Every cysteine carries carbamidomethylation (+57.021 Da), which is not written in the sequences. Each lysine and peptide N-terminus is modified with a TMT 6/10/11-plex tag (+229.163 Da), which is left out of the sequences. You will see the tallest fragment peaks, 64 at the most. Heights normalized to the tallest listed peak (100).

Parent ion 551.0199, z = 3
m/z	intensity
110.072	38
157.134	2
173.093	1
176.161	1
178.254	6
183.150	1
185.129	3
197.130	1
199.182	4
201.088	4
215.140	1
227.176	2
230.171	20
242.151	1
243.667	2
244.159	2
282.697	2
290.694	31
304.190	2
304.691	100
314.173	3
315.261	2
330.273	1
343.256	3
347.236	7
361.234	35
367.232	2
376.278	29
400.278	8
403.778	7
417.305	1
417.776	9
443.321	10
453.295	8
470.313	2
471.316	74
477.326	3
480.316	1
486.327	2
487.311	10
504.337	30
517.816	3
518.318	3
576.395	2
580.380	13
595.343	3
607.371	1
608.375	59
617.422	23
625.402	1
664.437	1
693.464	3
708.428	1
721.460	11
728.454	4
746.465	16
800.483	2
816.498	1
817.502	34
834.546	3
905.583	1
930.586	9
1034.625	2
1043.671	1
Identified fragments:
110.072	imm. H
157.134	int IA-CO
173.093	int AE-CO
185.129	int IA
199.182	int LI-CO
201.088	int AE
227.176	int LI
230.171	tag ion
242.151	int LQ
244.159	y2-NH3²⁺
304.691	b4²⁺
314.173	int IAE
315.261	a1
343.256	b1
361.234	b5²⁺
376.278	y1
400.278	b2
417.776	b6²⁺
443.321	a3
453.295	b7²⁺
471.316	b3
486.327	y2-H2O
487.311	y2-NH3
504.337	y2
517.816	b8²⁺
518.318	b8²⁺ isotope
580.380	a4
608.375	b4
617.422	y3
693.464	a5
721.460	b5
728.454	y4-H2O
746.465	y4
800.483	y5-NH3
817.502	y5
834.546	b6
905.583	b7
930.586	y6
1034.625	b8
1043.671	y7
Leading candidate: IGAHLIAELQK
Probability: 0.99
Alternative assignments: none found
Mods: only the fixed ones; Formula: C70[13C]8H133N17[15N]2O19; Theoretical neutral mass: 1650.0234 Da; Matched intensity: 87%; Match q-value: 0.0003; Protein match: NAD-dependent epimerase/dehydratase (Dhaf_4463, B8FVR4); Position in protein: 14-24; Organism: Desulfitobacterium hafniense

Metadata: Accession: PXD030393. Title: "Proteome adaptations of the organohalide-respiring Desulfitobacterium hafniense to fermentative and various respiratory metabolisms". Biological source: Desulfitobacterium hafniense DCB-2. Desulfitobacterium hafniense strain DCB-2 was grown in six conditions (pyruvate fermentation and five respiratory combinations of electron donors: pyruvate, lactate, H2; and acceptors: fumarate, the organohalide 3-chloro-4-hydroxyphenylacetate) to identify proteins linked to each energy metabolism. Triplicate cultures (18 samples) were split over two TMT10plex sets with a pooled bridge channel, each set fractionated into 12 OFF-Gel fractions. Sample conditions: strain: DCB-2; material: cells; extract: OFF-Gel peptide fraction; fraction: 09. For digestion, trypsin was used. Instrument: Orbitrap Fusion Lumos; fragmentation: HCD.